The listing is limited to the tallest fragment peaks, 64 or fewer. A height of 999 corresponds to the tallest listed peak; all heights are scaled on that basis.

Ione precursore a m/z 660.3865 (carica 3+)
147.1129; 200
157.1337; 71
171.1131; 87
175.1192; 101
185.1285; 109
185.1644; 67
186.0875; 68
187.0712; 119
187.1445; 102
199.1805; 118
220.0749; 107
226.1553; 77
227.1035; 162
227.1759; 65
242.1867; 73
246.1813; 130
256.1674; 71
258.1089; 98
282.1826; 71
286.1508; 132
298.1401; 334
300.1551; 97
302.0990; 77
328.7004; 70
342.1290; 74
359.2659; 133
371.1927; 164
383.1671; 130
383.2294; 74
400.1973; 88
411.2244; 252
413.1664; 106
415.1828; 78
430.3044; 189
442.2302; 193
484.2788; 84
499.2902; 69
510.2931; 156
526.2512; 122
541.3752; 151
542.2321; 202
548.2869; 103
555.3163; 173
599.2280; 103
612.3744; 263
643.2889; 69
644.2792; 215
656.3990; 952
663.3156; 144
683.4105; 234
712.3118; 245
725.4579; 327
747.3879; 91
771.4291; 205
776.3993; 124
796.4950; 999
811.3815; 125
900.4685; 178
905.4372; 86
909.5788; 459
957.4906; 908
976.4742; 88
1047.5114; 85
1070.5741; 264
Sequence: LKIDAALAILGEDPEALVK
Assignment confidence: 0.99
Formula: C90H155N21O28
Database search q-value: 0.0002
Protein: Cytochrome c oxidase subunit 2 (COX2, A0A1P8NLX1)
Position in protein: 350-368
Precursor neutral mass: 1978.138 Da
Stretches of unproven order: L1-K2, I3-A6, P14-E15
Peak annotations: y_1 at 147.1129, AL-CO internal at 157.1337, LG internal at 171.1131, AL internal at 185.1285, DA internal at 187.0712, IL-CO internal at 199.1805, PE internal at 227.1035, IL internal at 227.1759, b_2 at 242.1867, y_2 at 246.1813, AAL internal at 256.1674, DAA internal at 258.1089, PEA internal at 298.1401, IDA internal at 300.1551, GED internal at 302.0990, y_6^2+ at 328.7004, EDP internal at 342.1290, y_3 at 359.2659, IDAA internal at 371.1927, PEAL internal at 411.2244, DPEA internal at 413.1664, LGED internal at 415.1828, y_4 at 430.3044, PEALV internal at 510.2931, b_6 at 612.3744, y_6 at 656.3990, b_7 at 725.4579, y_7 at 771.4291, b_8 at 796.4950, y_8 at 900.4685, b_9 at 909.5788, y_9 at 957.4906, y_10 at 1070.5741

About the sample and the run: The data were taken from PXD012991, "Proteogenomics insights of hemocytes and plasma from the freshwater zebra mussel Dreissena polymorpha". The sample was prepared from Dreissena polymorpha. The digesting enzyme was trypsin. Recorded on Q Exactive.